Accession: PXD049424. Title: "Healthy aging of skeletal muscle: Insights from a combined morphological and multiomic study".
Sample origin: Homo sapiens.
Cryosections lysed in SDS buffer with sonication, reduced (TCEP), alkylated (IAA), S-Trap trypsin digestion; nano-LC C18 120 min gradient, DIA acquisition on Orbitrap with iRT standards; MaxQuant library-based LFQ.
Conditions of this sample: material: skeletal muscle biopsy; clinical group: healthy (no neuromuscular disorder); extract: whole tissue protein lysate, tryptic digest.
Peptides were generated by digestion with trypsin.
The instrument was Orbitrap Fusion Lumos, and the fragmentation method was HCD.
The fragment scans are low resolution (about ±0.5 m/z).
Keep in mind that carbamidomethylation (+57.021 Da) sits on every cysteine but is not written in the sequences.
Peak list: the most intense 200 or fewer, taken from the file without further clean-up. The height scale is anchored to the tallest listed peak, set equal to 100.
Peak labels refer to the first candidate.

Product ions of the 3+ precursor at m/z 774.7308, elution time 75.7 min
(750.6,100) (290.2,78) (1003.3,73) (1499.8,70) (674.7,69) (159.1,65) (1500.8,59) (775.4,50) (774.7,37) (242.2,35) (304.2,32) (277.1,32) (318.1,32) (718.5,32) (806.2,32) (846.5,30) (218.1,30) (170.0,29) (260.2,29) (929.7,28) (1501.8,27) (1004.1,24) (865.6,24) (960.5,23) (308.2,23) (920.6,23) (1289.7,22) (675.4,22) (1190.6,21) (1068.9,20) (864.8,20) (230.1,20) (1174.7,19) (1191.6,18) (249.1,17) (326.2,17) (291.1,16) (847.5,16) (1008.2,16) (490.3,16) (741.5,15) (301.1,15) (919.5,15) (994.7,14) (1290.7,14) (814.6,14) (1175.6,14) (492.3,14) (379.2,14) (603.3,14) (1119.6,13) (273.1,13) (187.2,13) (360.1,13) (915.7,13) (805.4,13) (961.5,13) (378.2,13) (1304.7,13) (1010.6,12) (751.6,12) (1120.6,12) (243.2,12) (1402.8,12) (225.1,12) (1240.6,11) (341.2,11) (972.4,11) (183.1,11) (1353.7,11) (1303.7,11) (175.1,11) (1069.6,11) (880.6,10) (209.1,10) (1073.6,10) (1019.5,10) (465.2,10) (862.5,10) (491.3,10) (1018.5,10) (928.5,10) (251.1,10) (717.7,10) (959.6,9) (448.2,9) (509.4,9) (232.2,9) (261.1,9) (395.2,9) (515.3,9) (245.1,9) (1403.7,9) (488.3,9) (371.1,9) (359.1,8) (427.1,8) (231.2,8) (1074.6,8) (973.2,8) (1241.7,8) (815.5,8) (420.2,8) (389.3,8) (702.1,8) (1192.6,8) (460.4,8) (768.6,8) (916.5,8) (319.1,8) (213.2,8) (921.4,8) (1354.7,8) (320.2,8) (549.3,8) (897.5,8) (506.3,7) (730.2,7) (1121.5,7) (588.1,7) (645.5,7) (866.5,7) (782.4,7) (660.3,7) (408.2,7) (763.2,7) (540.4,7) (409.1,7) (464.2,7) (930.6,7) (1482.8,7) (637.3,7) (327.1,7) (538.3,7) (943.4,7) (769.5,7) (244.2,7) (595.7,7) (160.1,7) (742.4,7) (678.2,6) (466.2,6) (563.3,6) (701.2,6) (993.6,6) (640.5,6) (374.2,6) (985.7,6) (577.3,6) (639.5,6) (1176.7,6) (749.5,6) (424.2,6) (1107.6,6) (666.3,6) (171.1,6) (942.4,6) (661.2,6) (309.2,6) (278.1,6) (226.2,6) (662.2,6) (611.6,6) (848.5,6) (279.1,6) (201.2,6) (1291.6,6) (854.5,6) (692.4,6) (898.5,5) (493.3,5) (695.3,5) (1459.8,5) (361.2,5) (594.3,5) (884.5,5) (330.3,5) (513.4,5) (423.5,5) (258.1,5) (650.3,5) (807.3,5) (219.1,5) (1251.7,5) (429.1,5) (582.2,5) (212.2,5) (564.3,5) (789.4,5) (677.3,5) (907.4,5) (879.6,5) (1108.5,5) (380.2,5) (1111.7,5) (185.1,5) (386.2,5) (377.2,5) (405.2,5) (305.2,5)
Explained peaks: 750.6 y13²⁺, 290.2 a2, 1003.3 y17²⁺, 1499.8 y13, 159.1 immonium W, 1500.8 y13+i, 242.2 y2-H2O, 318.1 b2, 718.5 y6, 846.5 y7, 260.2 y2, 929.7 y16²⁺, 960.5 y8, 1289.7 y11, 1174.7 y10, 847.5 y7+i, 490.3 y4, 1290.7 y11+i, 814.6 y14²⁺, 1175.6 y10+i, 603.3 y5, 805.4 b6-H2O, 961.5 y8+i, 1402.8 y12, 1073.6 y9, 465.2 b3, 1403.7 y12+i, 1074.6 y9+i, 389.3 y3, 702.1 y12²⁺, 695.3 b5, 594.3 b4
Interpretation: WMFETQPLDTINKDITEIK (0.99)
Chemical formula: C105H164N24O33S
Theoretical neutral mass: 2321.1613 Da
Error: +4.0 ppm
Explained intensity: 33%
Protein's organism: Homo sapiens